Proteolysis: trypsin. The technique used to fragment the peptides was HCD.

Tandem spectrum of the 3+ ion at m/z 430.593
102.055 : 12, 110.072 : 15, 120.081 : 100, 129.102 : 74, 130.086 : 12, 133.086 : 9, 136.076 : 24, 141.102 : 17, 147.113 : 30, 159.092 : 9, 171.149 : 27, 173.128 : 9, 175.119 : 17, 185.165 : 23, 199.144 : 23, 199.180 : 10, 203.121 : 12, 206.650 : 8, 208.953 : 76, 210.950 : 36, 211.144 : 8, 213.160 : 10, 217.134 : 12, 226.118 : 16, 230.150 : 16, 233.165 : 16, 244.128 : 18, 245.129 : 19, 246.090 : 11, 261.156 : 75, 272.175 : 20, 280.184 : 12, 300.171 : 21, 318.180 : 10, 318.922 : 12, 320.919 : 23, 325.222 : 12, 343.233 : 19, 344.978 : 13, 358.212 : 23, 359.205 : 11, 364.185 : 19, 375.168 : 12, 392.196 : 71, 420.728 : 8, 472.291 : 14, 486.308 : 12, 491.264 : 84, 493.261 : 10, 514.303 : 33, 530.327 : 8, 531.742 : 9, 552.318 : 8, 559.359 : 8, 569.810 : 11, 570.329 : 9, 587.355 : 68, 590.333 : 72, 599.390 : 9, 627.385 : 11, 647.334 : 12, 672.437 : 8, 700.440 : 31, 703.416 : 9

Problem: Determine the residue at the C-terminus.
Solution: Lysine (K).

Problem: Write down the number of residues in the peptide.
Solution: It has 11 residues.

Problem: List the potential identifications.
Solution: TKLPFIVVMNK
How sure: 99%
Other candidates: nothing close

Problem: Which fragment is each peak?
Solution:
mz,ion
147.11,y1+
261.16,y2+
392.20,y3+
491.26,y4+
590.33,y5+
703.42,y6+
230.15,b2+
343.23,b3+
587.36,b5+
700.44,b6+
129.10,y1-H2O+
130.09,y1-NH3+
244.13,y2-NH3+
375.17,y3-NH3+
325.22,b3-H2O+
570.33,b5-NH3+
559.36,a5+
171.15,VV-CO internal
185.17,IV-CO internal
199.14,VV internal
211.14,LP internal
213.16,IV internal
217.13,PF-CO internal
245.13,PF internal
246.09,MN internal
358.21,LPF internal
486.31,KLPF internal
120.08,immonium F

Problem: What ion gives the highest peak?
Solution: The peak at m/z 120.081 is assigned to immonium F, which represents the immonium ion of phenylalanine.

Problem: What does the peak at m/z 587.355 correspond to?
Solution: m/z 587.355 is b5+: the first 5 residues (TKLPF), charge 1+.

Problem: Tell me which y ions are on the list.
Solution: y1, y2, y3, y4, y5 and y6.